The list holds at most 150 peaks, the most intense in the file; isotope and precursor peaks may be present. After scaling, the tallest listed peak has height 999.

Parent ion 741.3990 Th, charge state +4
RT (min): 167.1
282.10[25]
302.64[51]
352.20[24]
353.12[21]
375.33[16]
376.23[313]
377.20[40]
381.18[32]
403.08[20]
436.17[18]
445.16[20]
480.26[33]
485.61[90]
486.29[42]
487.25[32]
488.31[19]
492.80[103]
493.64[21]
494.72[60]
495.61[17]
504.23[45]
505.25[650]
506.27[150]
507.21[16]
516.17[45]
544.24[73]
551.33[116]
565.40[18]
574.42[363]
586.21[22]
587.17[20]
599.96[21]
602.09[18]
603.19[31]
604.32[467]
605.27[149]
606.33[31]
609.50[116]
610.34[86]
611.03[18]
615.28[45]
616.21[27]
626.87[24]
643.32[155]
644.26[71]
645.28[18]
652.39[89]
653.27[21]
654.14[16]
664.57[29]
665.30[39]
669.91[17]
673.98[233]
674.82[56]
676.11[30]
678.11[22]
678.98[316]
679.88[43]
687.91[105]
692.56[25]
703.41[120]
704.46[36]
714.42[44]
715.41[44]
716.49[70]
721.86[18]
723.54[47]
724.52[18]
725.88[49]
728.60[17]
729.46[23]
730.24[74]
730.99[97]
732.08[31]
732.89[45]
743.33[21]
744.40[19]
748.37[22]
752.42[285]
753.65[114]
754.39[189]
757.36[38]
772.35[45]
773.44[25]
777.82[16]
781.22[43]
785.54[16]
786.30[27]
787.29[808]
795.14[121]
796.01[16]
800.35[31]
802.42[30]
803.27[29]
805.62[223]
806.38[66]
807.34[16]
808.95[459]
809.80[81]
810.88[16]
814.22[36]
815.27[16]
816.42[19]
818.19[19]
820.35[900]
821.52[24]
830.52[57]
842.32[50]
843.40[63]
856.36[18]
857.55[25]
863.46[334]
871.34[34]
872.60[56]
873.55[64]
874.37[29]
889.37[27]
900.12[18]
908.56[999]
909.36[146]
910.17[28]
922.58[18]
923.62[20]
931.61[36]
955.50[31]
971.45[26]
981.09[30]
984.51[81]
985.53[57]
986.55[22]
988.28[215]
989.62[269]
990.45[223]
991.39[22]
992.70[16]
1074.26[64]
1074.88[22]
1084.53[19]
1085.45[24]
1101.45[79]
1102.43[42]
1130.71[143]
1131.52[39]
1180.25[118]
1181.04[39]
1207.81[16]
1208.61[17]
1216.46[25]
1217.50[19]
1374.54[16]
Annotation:
  376.23 y1
  377.20 y1 iso1
  492.80 y7++
  505.25 y2
  506.27 y2 iso1
  551.33 b8++
  574.42 y8++
  604.32 y3
  605.27 y3 iso1
  652.39 b10++
  673.98 y10++
  678.98 b11-H2O++
  687.91 b11++
  703.41 y4
  704.46 y4 iso1
  752.42 b12++
  795.14 y12++
  808.95 b13++
  830.52 y13++
  871.34 b6-H2O
  889.37 b6
  908.56 b15++
  971.45 b7-NH3
  984.51 y7
  985.53 y7 iso1
  988.28 y16++ or b7
  1101.45 b8
  1102.43 b8 iso1
  1130.71 b19++
  1180.25 b20++
  1216.46 b9
  1217.50 b9 iso1
Best hit: (+229.16)-EEENASVIDSAELQAYPALVVEK(+229.16) (99%)
Mods: a TMT 6/10/11-plex tag on the N-terminus and a TMT 6/10/11-plex tag on K23; Elemental formula: C125[13C]8H214N28[15N]2O45; Calculated mass: 2961.5588 Da; Intensity explained: 46%; Cleavages seen: 13 of 22; Observed mass: 2961.567 Da; Order not fixed by the main ion series: E1-S6, V7-I8, Q14-A15, P17-L19

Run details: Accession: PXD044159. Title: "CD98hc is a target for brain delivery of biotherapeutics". The sample material stems from Homo sapiens. The digestion used trypsin. Instrument: Orbitrap Fusion, CID. Fragment m/z values are accurate only to about 0.5.